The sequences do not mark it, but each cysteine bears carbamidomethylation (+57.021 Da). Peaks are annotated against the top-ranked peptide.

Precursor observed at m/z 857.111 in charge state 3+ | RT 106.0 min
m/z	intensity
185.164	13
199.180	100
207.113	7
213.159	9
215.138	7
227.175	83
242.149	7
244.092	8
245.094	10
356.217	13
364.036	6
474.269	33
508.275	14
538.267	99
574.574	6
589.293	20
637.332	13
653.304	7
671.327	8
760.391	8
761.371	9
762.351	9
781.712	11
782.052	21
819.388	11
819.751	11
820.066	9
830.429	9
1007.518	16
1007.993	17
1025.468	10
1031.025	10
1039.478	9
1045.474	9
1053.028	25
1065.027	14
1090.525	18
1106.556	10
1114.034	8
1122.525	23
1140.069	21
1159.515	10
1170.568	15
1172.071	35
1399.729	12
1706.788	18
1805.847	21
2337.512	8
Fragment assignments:
- 538.267: y4
- 637.332: y5
- 1007.518: y8
- 1065.027: y17^2
- 1122.525: y18^2
- 1172.071: y19^2
- 781.712: y19^3
- 227.175: b2
- 671.327: b6
- 1170.568: b10
- 1399.729: b12
- 474.269: y4-CH4SO
- 1114.034: y18-NH3^2
- 1140.069: y19-CH4SO^2
- 653.304: b6-H2O
- 199.180: a2
- 185.164: int. LV-CO
- 213.159: int. LV
- 242.149: int. QL
- 245.094: int. PM[+15.9949]
- 782.052: y19^3 isotope
Match: ILVDDDEELKTKYEQLVPM[+15.9949]FK - 90%
Modified residues: oxidation on M19; Cleavages seen: 9 of 20; Protein: Ribonuclease R (rnr, A0ABM5M0Y5); Observed mass: 2568.311 Da; Order taken from the database: E7-K10, T11-K12, E14-L16, P18-K21

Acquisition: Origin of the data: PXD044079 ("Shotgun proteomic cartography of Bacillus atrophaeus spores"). Source species: Bacillus atrophaeus ATCC 9372. Sample details: strain: ATCC 9372; material: spores; extract: SDS-PAGE single band, trypsin digest. Proteins were cut into peptides with trypsin. Spectrometer: Q Exactive HF.